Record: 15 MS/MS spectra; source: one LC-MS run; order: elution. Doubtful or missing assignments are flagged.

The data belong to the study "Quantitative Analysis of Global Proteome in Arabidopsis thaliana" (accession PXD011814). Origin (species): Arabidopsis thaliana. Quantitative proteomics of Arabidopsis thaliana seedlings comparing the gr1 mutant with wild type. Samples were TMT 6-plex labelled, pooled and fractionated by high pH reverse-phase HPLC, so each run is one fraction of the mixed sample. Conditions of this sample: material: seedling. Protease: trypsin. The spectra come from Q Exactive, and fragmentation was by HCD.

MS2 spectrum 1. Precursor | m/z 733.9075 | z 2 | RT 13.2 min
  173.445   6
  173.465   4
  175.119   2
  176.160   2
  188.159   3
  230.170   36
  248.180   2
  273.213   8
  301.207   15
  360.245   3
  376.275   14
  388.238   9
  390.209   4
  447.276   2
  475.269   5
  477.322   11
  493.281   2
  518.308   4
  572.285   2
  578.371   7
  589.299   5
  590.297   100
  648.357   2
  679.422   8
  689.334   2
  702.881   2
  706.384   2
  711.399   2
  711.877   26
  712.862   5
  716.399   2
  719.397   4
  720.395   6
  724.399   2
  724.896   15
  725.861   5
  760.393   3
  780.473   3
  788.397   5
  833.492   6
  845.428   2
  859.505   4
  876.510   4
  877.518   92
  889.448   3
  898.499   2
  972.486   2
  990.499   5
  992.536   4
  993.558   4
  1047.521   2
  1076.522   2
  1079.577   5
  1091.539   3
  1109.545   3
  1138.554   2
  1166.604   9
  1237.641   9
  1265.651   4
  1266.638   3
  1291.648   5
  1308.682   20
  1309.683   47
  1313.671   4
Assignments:
- 590.297: b(4)
- 877.518: y(6)
- 230.170: whole tag
- 724.896: precursor-H2O^2
- 301.207: b(1)
- 376.275: y(1)
- 477.322: y(2)
- 1166.604: y(9)
- 388.238: b(2)
- 273.213: a(1)
- 679.422: y(4)
- 578.371: y(3)
- 475.269: b(3)
- 1079.577: y(8)
- 788.397: b(6)
- 990.499: b(8)
- 992.536: y(7)
- 859.505: y(6)-H2O
- 1091.539: b(9)
- 889.448: b(7)
- 360.245: a(2)
- 972.486: b(8)-H2O
- 447.276: a(3)
- 572.285: b(4)-H2O
Best hit: (tmt)-ASSDPTTTTK(tmt) (0.99)
Bonds covered: 8 of 9
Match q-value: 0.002

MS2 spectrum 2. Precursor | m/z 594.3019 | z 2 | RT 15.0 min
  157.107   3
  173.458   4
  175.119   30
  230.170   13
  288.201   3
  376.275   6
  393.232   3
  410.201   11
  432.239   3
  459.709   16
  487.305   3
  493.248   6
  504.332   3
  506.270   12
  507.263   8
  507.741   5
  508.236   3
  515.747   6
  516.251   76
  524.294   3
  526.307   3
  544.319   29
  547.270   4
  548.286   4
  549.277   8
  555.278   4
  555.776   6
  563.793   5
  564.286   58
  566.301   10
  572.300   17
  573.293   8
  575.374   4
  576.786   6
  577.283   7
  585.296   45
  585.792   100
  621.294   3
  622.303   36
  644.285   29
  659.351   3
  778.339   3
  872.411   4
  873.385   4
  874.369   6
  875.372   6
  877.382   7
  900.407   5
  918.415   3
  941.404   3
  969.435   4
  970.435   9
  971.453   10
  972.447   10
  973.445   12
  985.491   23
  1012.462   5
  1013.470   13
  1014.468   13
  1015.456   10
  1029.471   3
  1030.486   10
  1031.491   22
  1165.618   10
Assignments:
- 585.792: precursor-NH3^2
- 585.296: precursor-H2O^2
- 175.119: y(1)
- 544.319: y(4)
- 644.285: b(3)
- 230.170: whole tag
- 900.407: b(5)
- 872.411: a(5)
- 393.232: b(1)
- 526.307: y(4)-H2O
- 157.107: y(1)-H2O
- 288.201: y(2)
- 778.339: y(6)-NH3
Best hit: (tmt)-YNDQQLR, carrying a sodium ion in place of a proton (+21.982 Da) at an undetermined site (0.90)

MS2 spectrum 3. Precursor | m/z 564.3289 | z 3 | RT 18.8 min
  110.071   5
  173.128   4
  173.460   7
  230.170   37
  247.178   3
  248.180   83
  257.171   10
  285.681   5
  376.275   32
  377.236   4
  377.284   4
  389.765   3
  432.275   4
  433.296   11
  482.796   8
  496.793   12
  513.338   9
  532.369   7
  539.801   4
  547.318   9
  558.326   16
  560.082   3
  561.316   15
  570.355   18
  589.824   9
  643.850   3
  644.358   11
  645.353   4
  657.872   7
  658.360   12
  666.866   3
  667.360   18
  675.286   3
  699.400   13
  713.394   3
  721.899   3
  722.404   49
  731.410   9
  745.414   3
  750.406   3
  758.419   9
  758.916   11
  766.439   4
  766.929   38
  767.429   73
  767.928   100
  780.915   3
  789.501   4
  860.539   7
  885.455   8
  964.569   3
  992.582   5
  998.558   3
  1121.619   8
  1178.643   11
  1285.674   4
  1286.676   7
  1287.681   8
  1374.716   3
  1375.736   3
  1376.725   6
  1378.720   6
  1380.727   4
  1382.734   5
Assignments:
- 230.170: whole tag
- 376.275: y(1)
- 570.355: y(3)
- 558.326: precursor-H2O^3
- 561.316: b(5)^2
- 699.400: y(4)
- 496.793: b(4)^2
- 658.360: b(7)^2
- 1178.643: b(6)
- 257.171: y(2)^2
- 589.824: b(6)^2
- 513.338: y(2)
- 1121.619: b(5)
- 992.582: b(4)
- 110.071: imm(H)
- 285.681: y(3)^2
- 432.275: b(3)^2
Best hit: (tmt)-M(diox)LK(tmt)EEGHK(tmt) (0.90)
Bonds covered: 5 of 7
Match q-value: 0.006

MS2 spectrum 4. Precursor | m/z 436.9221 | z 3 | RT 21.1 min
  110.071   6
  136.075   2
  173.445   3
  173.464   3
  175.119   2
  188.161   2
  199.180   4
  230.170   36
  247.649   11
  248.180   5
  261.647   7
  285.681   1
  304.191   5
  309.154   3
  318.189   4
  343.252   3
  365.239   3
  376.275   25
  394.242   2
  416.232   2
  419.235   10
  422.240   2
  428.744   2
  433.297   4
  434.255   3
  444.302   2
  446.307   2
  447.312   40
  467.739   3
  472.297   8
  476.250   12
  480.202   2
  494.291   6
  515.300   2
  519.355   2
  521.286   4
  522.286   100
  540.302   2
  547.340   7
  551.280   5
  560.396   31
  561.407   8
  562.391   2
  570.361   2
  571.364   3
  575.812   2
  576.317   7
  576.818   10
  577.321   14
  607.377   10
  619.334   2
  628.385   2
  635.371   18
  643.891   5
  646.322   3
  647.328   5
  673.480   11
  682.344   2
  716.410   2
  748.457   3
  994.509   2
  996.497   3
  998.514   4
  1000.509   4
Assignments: nothing assigned
Best hit: no peptide assigned

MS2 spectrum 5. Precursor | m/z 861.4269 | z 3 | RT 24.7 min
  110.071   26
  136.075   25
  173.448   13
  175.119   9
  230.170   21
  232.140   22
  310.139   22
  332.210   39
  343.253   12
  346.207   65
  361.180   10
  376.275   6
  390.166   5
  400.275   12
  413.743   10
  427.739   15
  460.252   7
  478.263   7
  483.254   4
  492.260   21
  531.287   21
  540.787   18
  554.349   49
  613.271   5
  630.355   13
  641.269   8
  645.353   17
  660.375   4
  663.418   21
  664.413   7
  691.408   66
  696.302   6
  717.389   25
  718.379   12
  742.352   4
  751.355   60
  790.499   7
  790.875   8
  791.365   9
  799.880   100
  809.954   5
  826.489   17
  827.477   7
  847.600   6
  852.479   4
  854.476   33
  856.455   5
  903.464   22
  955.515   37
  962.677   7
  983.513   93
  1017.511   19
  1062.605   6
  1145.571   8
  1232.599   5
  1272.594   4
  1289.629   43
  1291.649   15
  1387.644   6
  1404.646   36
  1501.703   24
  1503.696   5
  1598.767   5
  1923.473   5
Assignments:
- 799.880: y(15)^2
- 983.513: b(7)
- 691.408: b(5)
- 346.207: b(5)^2
- 751.355: y(14)^2
- 554.349: b(4)
- 1289.629: y(12)
- 955.515: a(7)
- 1404.646: y(13)
- 854.476: b(6)
- 110.071: imm(H)
- 136.075: imm(Y)
- 717.389: y(7)
- 1501.703: y(14)
- 310.139: internal-PPN(deam)
- 903.464: y(8)
- 232.140: y(2)
- 230.170: whole tag
- 492.260: b(7)^2
- 531.287: y(5)
- 1017.511: y(9)
- 540.787: b(8)^2
- 427.739: b(6)^2
- 630.355: y(6)
- 343.253: b(1)
- 400.275: b(2)
- 361.180: y(3)
- 791.365: y(15)-NH3^2
- 175.119: y(1)
- 1145.571: y(10)
- 790.875: y(15)-H2O^2
- 460.252: y(4)
- 1232.599: y(11)
- 390.166: internal-YEP
- 1598.767: y(15)
- 742.352: y(14)-H2O^2
- 483.254: b(7)-H2O^2
- 1272.594: y(12)-NH3
Best hit: (tmt)-IGPGHYEPPN(deam)GSQNWSVAVEGR with an M+1 precursor (0.90)
Bonds covered: 20 of 21

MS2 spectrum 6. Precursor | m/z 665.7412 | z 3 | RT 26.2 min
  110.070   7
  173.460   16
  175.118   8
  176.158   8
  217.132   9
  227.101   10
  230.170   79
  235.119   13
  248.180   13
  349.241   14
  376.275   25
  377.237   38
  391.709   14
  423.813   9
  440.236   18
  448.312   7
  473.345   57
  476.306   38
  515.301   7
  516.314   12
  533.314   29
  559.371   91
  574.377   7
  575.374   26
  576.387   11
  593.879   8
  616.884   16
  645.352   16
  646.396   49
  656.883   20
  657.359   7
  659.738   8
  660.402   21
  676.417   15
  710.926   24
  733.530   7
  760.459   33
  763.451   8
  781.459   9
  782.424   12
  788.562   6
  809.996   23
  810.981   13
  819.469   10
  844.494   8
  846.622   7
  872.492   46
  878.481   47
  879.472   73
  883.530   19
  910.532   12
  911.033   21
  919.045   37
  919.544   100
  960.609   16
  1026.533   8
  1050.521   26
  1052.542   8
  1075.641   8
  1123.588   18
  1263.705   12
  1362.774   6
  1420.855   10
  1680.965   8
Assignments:
- 559.371: y(6)^2
- 230.170: whole tag
- 473.345: y(4)^2
- 878.481: b(6)
- 377.237: b(1)
- 476.306: b(2)
- 760.459: y(10)^2
- 575.374: b(3)
- 1050.521: b(8)
- 376.275: y(1)
- 710.926: y(9)^2
- 809.996: y(11)^2
- 660.402: y(8)^2
- 616.884: y(7)^2
- 676.417: b(4)
- 349.241: a(1)
- 1420.855: y(9)
- 423.813: y(3)^2
- 659.738: precursor-H2O^3
- 763.451: b(5)
- 733.530: y(2)
- 448.312: a(2)
- 846.622: y(3)
Best hit: (tmt)-FVVTSN(deam)GDVLK(tmt)K(tmt) (0.99)
Bonds covered: 10 of 11
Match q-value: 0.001

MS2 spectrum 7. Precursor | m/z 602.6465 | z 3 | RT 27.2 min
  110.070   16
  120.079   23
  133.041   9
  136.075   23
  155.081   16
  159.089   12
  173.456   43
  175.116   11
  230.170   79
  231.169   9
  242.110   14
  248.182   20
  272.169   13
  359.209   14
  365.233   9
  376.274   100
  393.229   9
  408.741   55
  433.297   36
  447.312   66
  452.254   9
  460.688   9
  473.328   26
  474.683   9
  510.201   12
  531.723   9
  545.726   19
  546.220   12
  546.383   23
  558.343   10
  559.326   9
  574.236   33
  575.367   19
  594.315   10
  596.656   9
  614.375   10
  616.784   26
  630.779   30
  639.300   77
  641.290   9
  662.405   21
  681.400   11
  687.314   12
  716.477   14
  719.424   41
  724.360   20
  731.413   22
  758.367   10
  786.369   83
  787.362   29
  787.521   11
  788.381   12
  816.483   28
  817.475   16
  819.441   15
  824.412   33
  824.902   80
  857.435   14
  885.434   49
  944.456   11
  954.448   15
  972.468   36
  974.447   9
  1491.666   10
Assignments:
- 376.274: y(1)
- 786.369: b(4)
- 230.170: whole tag
- 639.300: b(3)
- 447.312: y(2)
- 885.434: b(5)
- 719.424: y(5)
- 972.468: b(6)
- 136.075: imm(Y)
- 120.079: imm(F)
- 662.405: y(4)
- 575.367: y(3)
- 558.343: y(3)-NH3
- 393.229: b(1)
Best hit: (tmt)-YMDFVSP(ox)GSQAK(tmt) with an M+2 precursor (0.90)
Bonds covered: 10 of 11

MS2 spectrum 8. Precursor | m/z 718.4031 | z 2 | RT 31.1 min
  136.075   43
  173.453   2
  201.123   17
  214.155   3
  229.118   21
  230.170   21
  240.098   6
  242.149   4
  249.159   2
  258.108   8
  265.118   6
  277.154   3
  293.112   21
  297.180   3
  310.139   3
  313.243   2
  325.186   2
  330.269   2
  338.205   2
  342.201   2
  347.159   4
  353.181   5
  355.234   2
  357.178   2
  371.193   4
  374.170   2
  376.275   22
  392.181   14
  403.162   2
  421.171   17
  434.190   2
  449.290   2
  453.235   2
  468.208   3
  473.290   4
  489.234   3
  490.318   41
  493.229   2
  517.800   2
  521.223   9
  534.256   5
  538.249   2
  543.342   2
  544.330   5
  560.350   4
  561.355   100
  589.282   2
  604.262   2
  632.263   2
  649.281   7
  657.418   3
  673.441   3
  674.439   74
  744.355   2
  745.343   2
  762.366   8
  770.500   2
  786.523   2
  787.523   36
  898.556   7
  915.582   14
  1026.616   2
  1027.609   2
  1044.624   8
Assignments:
- 561.355: y(3)
- 674.439: y(4)
- 136.075: imm(Y)
- 490.318: y(2)
- 787.523: y(5)
- 376.275: y(1)
- 229.118: b(2)
- 293.112: internal-YE
- 230.170: whole tag
- 201.123: a(2)
- 421.171: internal-YEQ
- 392.181: b(3)
- 915.582: y(6)
- 521.223: b(4)
- 762.366: b(6)
- 258.108: internal-EQ
- 1044.624: y(7)
- 898.556: y(6)-NH3
- 649.281: b(5)
- 265.118: internal-YE-CO
- 240.098: internal-EQ-H2O
- 544.330: y(3)-NH3
- 353.181: internal-EQL-H2O
- 534.256: internal-LYEQ
- 473.290: y(2)-NH3
- 371.193: internal-EQL
- 242.149: internal-QL
- 657.418: y(4)-NH3
- 214.155: internal-QL-CO
- 277.154: internal-LY
- 770.500: y(5)-NH3
- 249.159: internal-LY-CO
- 493.229: a(4)
- 403.162: internal-YEQ-H2O
- 374.170: b(3)-H2O
- 744.355: b(6)-H2O
- 1026.616: y(7)-H2O
- 355.234: internal-QLI
- 745.343: b(6)-NH3
- 543.342: y(3)-H2O
Best hit: DLYEQLIANK(tmt) (0.99)
Bonds covered: 8 of 9
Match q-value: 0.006

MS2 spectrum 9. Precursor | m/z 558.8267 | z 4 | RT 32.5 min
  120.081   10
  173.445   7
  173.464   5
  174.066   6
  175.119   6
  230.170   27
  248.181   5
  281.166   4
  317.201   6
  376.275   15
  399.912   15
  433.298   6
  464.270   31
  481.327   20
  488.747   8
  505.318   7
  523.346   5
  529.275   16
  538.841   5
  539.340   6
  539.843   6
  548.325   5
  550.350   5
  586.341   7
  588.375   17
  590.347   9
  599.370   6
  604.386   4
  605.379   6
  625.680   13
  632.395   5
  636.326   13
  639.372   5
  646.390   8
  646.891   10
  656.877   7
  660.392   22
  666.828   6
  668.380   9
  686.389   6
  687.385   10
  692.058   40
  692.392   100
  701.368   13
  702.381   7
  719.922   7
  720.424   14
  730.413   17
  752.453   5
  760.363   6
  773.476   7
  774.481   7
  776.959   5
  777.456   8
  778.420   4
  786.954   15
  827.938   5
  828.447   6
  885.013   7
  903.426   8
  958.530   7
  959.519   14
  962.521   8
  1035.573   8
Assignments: nothing assigned
Best hit: no peptide assigned

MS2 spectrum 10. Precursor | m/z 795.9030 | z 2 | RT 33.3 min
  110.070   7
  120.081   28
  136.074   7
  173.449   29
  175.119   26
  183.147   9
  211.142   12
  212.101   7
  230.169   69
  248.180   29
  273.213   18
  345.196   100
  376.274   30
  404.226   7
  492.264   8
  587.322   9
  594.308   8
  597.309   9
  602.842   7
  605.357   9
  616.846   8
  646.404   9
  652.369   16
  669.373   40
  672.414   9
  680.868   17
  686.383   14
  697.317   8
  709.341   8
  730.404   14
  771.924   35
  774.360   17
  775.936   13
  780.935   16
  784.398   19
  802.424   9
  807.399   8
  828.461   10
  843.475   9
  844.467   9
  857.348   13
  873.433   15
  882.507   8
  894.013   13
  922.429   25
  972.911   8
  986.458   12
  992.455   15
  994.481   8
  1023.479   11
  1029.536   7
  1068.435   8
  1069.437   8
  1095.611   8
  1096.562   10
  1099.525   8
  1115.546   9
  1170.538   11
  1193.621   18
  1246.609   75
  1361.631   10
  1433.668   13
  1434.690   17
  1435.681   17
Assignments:
- 345.196: b(1)
- 1246.609: y(10)
- 230.169: whole tag
- 669.373: y(5)
- 120.081: imm(F)
- 175.119: y(1)
- 922.429: b(6)
- 784.398: y(6)
- 986.458: y(8)
- 1023.479: b(7)
- 1170.538: b(8)
- 605.357: b(3)
- 492.264: b(2)
- 807.399: b(5)
- 1099.525: y(9)
- 404.226: y(3)-NH3
Best hit: (tmt)-N(deam)FISDDTFFVR (0.99)
Bonds covered: 8 of 10
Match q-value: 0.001

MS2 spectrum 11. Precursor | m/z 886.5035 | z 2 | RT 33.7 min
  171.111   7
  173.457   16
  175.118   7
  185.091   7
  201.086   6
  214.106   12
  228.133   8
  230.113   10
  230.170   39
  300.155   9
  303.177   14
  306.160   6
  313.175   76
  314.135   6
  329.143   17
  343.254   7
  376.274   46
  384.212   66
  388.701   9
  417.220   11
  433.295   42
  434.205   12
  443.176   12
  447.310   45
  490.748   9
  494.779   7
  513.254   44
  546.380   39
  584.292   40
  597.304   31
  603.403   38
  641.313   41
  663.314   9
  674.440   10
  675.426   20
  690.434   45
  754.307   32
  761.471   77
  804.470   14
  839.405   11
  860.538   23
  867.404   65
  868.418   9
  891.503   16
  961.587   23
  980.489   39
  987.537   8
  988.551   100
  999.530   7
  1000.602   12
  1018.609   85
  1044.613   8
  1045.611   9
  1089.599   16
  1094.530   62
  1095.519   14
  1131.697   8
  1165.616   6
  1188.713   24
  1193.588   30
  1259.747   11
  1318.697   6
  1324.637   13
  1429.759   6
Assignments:
- 513.254: y(4)-H2O
- 230.170: whole tag
- 303.177: y(2)
- 417.220: y(3)
- 674.440: b(4)
- 1045.611: b(7) 13C
- 1044.613: b(7)
- 175.118: y(1)
- 343.254: b(1)
Best hit: (tmt)-LFALIEQPVNNQR with an M+1 precursor (0.20); else (tmt)-LFALIEQ(deam)PVNNQR (0.05); else (tmt)-LFALIEQPVN(deam)NQR (0.05); else something unlisted (0.70)

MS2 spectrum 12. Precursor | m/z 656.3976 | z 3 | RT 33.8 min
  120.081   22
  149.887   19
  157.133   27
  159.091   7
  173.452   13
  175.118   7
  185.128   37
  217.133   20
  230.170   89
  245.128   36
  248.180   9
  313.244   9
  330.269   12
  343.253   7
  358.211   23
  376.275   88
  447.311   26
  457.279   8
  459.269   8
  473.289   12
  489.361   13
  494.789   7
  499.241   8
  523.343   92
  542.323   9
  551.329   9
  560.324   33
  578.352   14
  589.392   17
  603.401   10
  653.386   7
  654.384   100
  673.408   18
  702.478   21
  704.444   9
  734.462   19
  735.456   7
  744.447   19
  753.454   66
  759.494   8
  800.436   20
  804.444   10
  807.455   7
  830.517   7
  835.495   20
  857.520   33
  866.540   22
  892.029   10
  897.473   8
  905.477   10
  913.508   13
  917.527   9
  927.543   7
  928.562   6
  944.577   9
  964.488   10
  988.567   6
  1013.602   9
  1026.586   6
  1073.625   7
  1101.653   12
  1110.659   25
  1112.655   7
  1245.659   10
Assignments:
- 654.384: y(3)
- 523.343: y(2)
- 230.170: whole tag
- 376.275: y(1)
- 753.454: y(4)
- 185.128: b(2)
- 245.128: internal-PF
- 560.324: internal-SDK(tmt)
- 857.520: b(6)
- 157.133: a(2)
- 1110.659: y(7)
- 358.211: internal-PFL
- 866.540: y(5)
- 120.081: imm(F)
- 835.495: y(10)^2
- 217.133: internal-PF-CO
- 734.462: y(8)^2
- 673.408: internal-LSDK(tmt)
- 473.289: internal-DK(tmt)
- 1101.653: b(8)
- 892.029: y(11)^2
- 551.329: b(8)^2
- 542.323: b(8)-H2O^2
- 1013.602: y(6)
- 457.279: internal-PFLV
- 927.543: y(12)^2
Best hit: LALSDK(tmt)PFLVMFK(tmt) (0.99)
Bonds covered: 11 of 12
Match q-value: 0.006

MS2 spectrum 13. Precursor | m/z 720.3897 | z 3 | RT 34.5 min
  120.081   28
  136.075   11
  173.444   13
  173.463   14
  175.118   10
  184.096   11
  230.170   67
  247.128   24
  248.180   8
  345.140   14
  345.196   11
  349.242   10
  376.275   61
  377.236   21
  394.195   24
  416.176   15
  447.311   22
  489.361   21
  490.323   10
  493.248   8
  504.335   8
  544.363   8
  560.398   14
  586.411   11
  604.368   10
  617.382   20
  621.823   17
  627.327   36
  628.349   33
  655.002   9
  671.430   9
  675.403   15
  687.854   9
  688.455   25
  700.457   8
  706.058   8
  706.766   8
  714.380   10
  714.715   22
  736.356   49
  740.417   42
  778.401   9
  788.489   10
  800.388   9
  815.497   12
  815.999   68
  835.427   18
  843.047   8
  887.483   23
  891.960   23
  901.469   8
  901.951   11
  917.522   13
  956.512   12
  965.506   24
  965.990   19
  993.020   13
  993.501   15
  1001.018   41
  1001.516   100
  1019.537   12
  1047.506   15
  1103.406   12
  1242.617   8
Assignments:
- 230.170: whole tag
- 376.275: y(1)
- 120.081: imm(F)
- 688.455: y(4)
- 891.960: y(15)^2
- 714.715: precursor-NH3^3
- 447.311: y(2)
- 377.236: b(1)
- 835.427: y(14)^2
- 621.823: y(10)^2
- 675.403: b(4)
- 993.501: y(8)-NH3
- 560.398: y(3)
- 917.522: b(6)
- 788.489: b(5)
- 604.368: b(3)
- 349.242: a(1)
- 490.323: b(2)
- 714.380: precursor-H2O^3
- 778.401: y(13)^2
- 671.430: y(4)-NH3
- 1242.617: y(10)
Best hit: (tmt)-FLNALETMGGADQLAK(tmt) with a sodium ion in place of a proton (+21.982 Da) (unlocalised) (0.90)

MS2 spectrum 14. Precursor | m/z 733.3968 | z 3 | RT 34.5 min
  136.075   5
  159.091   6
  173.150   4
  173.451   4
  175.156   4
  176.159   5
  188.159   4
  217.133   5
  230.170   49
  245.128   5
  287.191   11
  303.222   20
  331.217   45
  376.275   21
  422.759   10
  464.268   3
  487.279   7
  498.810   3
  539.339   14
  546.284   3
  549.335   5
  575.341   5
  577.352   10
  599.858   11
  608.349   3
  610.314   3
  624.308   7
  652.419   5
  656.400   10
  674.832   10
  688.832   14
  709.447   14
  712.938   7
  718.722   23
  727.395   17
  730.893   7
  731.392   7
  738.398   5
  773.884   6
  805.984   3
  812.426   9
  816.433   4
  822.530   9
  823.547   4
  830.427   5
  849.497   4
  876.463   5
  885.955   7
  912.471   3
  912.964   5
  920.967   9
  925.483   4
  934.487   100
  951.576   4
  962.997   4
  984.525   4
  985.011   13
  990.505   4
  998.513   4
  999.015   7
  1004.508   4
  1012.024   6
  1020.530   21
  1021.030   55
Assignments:
- 934.487: y(14)^2
- 230.170: whole tag
- 331.217: b(1)
- 376.275: y(1)
- 303.222: a(1)
- 727.395: precursor-H2O^3
- 709.447: y(4)
- 539.339: y(2)
- 812.426: y(12)^2
- 822.530: y(5)
- 731.392: y(11)^2 13C
- 885.955: y(13)^2
- 730.893: y(11)^2
- 575.341: b(3)
- 136.075: imm(Y)
- 217.133: internal-PF-CO
- 245.128: internal-PF
- 652.419: y(3)
- 738.398: b(4)
- 925.483: y(14)-H2O^2
- 951.576: y(6)
- 608.349: y(8)^2
Best hit: (tmt)-TPFYGSTLEELGLYK(tmt) + a sodium ion in place of a proton (+21.982 Da) (site open) (0.90)

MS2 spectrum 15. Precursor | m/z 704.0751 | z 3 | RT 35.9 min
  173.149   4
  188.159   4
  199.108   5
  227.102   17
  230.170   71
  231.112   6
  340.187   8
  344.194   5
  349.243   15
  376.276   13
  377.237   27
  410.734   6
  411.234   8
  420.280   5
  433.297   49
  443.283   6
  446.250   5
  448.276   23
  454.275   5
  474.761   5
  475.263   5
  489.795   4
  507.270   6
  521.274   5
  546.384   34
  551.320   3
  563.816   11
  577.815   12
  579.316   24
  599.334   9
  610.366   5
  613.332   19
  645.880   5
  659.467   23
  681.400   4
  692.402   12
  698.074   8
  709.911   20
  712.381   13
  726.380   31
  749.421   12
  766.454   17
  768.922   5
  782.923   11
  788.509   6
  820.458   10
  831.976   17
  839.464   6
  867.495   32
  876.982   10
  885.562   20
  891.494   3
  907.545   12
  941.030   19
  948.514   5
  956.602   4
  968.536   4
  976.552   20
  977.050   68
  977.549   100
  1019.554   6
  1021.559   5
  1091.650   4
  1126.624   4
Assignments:
- 230.170: whole tag
- 433.297: y(2)
- 546.384: y(3)
- 867.495: y(16)^2
- 377.237: b(1)
- 579.316: b(3)
- 448.276: b(2)
- 659.467: y(4)
- 709.911: y(13)^2
- 766.454: y(14)^2
- 831.976: y(15)^2
- 349.243: a(1)
- 376.276: y(1)
- 692.402: b(4)
- 749.421: b(5)
- 907.545: y(6)
- 820.458: b(6)
- 698.074: precursor-H2O^3
- 1019.554: b(9)
- 610.366: y(10)^2
- 645.880: y(11)^2
- 420.280: a(2)
- 454.275: y(6)^2
- 948.514: b(8)
- 681.400: y(12)^2
- 489.795: y(7)^2
- 891.494: b(7)
- 551.320: a(3)
Best hit: (tmt)-FAMLGAAGAIAPEILGK(tmt) plus a sodium ion in place of a proton (+21.982 Da), site not determined (0.90)